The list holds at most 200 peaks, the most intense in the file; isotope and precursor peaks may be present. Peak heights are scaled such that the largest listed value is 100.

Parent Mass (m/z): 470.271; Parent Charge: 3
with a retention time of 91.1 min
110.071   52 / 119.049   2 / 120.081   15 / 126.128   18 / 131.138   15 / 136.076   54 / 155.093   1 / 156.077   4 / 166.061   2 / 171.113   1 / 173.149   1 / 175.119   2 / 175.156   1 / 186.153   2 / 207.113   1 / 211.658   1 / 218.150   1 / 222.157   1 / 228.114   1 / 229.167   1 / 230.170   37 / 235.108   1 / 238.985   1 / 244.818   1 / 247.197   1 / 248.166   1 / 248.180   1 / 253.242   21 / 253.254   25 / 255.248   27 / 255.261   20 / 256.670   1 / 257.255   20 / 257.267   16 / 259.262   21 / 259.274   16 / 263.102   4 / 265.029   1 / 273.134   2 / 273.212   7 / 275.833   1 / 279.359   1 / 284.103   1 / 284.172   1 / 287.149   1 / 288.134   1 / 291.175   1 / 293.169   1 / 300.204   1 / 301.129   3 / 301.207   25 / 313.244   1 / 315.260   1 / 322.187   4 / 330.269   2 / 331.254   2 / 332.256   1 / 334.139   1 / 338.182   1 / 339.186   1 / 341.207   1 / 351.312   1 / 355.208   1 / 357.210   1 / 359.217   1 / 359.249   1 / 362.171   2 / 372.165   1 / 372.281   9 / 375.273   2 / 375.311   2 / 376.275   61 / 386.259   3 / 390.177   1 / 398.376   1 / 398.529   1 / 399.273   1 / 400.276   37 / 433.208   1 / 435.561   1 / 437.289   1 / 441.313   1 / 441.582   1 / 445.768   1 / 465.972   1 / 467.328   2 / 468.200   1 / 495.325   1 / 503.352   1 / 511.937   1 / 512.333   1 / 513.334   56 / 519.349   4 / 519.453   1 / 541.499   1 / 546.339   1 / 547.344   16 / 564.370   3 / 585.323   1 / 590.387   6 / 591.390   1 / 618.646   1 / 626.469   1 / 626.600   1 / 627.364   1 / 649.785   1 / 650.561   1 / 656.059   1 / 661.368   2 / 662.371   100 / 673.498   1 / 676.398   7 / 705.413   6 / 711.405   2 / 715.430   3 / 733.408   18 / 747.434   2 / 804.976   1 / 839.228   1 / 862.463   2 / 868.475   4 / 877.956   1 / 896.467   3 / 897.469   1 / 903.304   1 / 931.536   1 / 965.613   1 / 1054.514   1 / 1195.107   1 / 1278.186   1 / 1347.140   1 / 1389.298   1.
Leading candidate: [+229.1629]-AVFDAYHK[+229.1629]
P(correct): 99%
Modified residues: a TMT 6/10/11-plex tag on the N-terminus and a TMT 6/10/11-plex tag on K8
Molecular formula: C61[13C]8H103N13[15N]2O16
Monoisotopic mass: 1407.7916 Da
Explained intensity: 69%
Bonds covered: 7 of 7
Assigned peaks: [(662.371, "b4"), (376.275, "y1"), (513.334, "y2"), (136.076, "Y immonium"), (110.071, "H immonium"), (230.170, "whole tag"), (400.276, "b2"), (301.207, "b1"), (126.128, "tag reporter"), (733.408, "b5"), (547.344, "b3"), (120.081, "F immonium"), (131.138, "tag reporter"), (372.281, "a2"), (273.212, "a1"), (676.398, "y3"), (705.413, "a5"), (519.349, "a3"), (263.102, "internal-FD"), (868.475, "a6"), (896.467, "b6"), (301.129, "internal-YH"), (273.134, "internal-YH-CO"), (362.171, "internal-VFD"), (747.434, "y4"), (862.463, "y5"), (207.113, "internal-AY-CO"), (334.139, "internal-FDA"), (359.249, "y1-NH3"), (495.325, "y2-H2O"), (897.469, "b6 isotope"), (372.165, "internal-AYH"), (235.108, "internal-AY"), (433.208, "internal-VFDA")]

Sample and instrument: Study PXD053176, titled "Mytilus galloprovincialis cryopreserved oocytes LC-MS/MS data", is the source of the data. Biological source: Mytilus galloprovincialis. Protein extraction, acetone precipitation, TCEP reduction, iodoacetamide alkylation, trypsin digestion, TMT10plex labelling, multiplexing and pre-fractionation into 8 fractions; LC-ESI-MS/MS on an LTQ Orbitrap Elite. Digest: trypsin. The mass spectrometer was LTQ Orbitrap Elite.